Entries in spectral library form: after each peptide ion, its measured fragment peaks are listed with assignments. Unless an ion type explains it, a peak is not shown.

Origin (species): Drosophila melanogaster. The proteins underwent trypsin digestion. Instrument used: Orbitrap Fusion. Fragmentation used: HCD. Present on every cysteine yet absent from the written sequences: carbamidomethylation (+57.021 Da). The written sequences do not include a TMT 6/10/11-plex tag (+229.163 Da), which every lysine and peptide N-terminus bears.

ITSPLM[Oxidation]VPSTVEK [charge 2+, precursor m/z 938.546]
peak 1469.841 / 7 y12-CH4SO
peak 1281.757 / 18 y10-CH4SO
peak 1071.624 / 8 y8-CH4SO
peak 988.587 / 11 y7
peak 987.576 / 7 b7
peak 923.576 / 26 b7-CH4SO
peak 906.548 / 85 parent-CH4SO 2+
peak 889.519 / 100 y6
peak 888.511 / 11 b6
peak 871.505 / 11 y6-H2O
peak 824.508 / 31 b6-CH4SO
peak 792.465 / 7 y5
peak 741.470 / 25 b5
peak 713.472 / 15 a5
peak 705.437 / 6 y4
peak 610.378 / 5 b4-H2O
peak 604.388 / 8 y3
peak 531.334 / 32 b3
peak 513.323 / 11 b3-H2O
peak 505.317 / 22 y2
peak 503.339 / 11 a3
peak 444.301 / 24 b2
peak 376.276 / 24 y1
peak 358.179 / 8 internal PLM[Oxidation]
peak 343.254 / 38 b1
peak 315.258 / 25 a1
peak 230.170 / 75 cleaved tag
How sure: very strong, 99%

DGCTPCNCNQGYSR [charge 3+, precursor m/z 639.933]
peak 1255.492 / 14 y10
peak 1238.464 / 7 y10-NH3
peak 1158.440 / 19 y9
peak 1141.413 / 13 y9-NH3
peak 1034.422 / 5 b7
peak 998.410 / 38 y8
peak 981.383 / 14 y8-NH3
peak 920.380 / 12 b6
peak 892.385 / 11 a6
peak 884.367 / 30 y7
peak 867.340 / 7 y7-NH3
peak 724.336 / 32 y6
peak 707.309 / 10 y6-NH3
peak 663.296 / 100 b4
peak 645.286 / 22 b4-H2O
peak 635.302 / 68 a4
peak 610.293 / 20 y5
peak 593.267 / 15 y5-NH3
peak 562.249 / 85 b3
peak 534.254 / 45 a3
peak 482.235 / 42 y4
peak 425.214 / 11 y3
peak 402.218 / 29 b2
peak 372.133 / 10 internal PCN
peak 345.196 / 16 b1
peak 275.080 / 16 internal CN
peak 262.151 / 27 y2
peak 258.090 / 15 internal PC
peak 245.124 / 12 y2-NH3
peak 243.109 / 5 internal NQ
peak 230.170 / 8 cleaved tag
peak 230.095 / 21 internal PC-CO
peak 175.119 / 23 y1
peak 158.092 / 10 y1-NH3
peak 136.076 / 13 Y immonium
peak 133.043 / 22 C(cam) immonium
How sure: very strong, 99%

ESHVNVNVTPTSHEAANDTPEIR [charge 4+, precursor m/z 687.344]
peak 1537.721 / 17 y14
peak 1440.663 / 5 y13
peak 1339.622 / 8 y12
peak 1252.587 / 8 y11
peak 1115.531 / 32 y10
peak 1009.524 / 6 b7
peak 986.489 / 45 y9
peak 915.451 / 23 y8
peak 844.415 / 14 y7
peak 796.414 / 13 b5
peak 769.364 / 10 y14 2+
peak 730.373 / 9 y6
peak 682.372 / 19 b4
peak 626.799 / 8 y11 2+
peak 615.345 / 55 y5
peak 605.324 / 5 b9 2+
peak 596.319 / 7 b9-H2O 2+
peak 583.303 / 87 b3
peak 565.293 / 7 b3-H2O
peak 555.308 / 24 a3
peak 554.801 / 12 b8 2+
peak 552.240 / 8 internal PTSHE
peak 514.298 / 22 y4
peak 505.266 / 35 b7 2+
peak 497.273 / 10 y4-NH3
peak 496.752 / 10 b7-NH3 2+
peak 448.245 / 23 b6 2+
peak 446.244 / 32 b2
peak 398.711 / 100 b5 2+
peak 359.212 / 13 b1
peak 354.140 / 6 internal SHE
peak 341.689 / 28 b4 2+
peak 328.162 / 7 internal NVN
peak 315.165 / 6 internal NVT
peak 292.155 / 76 b3 2+
peak 288.202 / 32 y2
peak 267.108 / 8 internal HE
peak 230.169 / 13 cleaved tag
peak 227.102 / 8 internal PE
peak 225.098 / 10 internal SH
peak 214.118 / 31 internal VN
peak 199.107 / 6 internal TP
peak 197.103 / 7 internal SH-CO
peak 186.123 / 26 internal VN-CO
peak 181.097 / 5 internal TP-H2O
peak 175.119 / 23 y1
peak 171.113 / 6 internal TP-CO
peak 110.071 / 91 H immonium
How sure: very strong, 99%

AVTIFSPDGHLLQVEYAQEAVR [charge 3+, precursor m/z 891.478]
peak 1418.761 / 13 y12
peak 1305.678 / 27 y11
peak 1192.593 / 20 y10
peak 1175.569 / 9 y10-NH3
peak 1174.582 / 4 y10-H2O
peak 1117.609 / 30 b9
peak 1064.536 / 15 y9
peak 1060.586 / 19 b8
peak 965.468 / 19 y8
peak 848.507 / 40 b6
peak 836.425 / 18 y7
peak 830.495 / 4 b6-H2O
peak 761.475 / 26 b5
peak 740.919 / 3 b12 2+
peak 733.478 / 3 a5
peak 684.379 / 8 b11 2+
peak 673.363 / 6 y6
peak 627.837 / 28 b10 2+
peak 614.407 / 30 b4
peak 596.398 / 4 b4-H2O
peak 586.413 / 3 a4
peak 520.249 / 3 internal PDGHL
peak 501.323 / 23 b3
peak 483.312 / 3 b3-H2O
peak 407.167 / 5 internal PDGH
peak 400.275 / 11 b2
peak 345.224 / 9 y3
peak 329.146 / 4 internal AQE
peak 308.172 / 6 internal GHL
peak 301.207 / 10 b1
peak 300.118 / 3 internal SPD
peak 273.212 / 4 a1
peak 270.108 / 8 internal PDG
peak 258.108 / 3 internal QE
peak 251.150 / 5 internal HL
peak 242.150 / 5 internal LQ
peak 230.170 / 14 cleaved tag
peak 223.155 / 4 internal HL-CO
peak 213.087 / 4 internal PD
peak 195.087 / 8 internal GH
peak 175.119 / 20 y1
peak 167.093 / 18 internal GH-CO
peak 136.075 / 6 Y immonium
peak 120.081 / 14 F immonium
peak 110.071 / 100 H immonium
How sure: very strong, 99%